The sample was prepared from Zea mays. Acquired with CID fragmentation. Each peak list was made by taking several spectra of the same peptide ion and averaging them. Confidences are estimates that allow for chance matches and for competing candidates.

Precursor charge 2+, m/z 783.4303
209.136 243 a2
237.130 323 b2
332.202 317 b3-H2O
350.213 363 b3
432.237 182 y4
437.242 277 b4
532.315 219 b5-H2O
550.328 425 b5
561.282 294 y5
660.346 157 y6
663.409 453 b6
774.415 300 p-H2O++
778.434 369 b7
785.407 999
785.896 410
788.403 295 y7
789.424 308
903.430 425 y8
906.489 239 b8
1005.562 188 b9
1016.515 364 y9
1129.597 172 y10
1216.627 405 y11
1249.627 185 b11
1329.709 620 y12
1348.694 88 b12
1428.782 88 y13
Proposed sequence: HVLSLLDQVEDVAK (confident, 99%)
Modifications: none; Molecular formula: C69H116N18O23; Theoretical neutral mass: 1564.8461 Da; Share of listed intensity explained: 80%; Bonds covered: 12 of 13; Order not shown by the fragments: A13-K14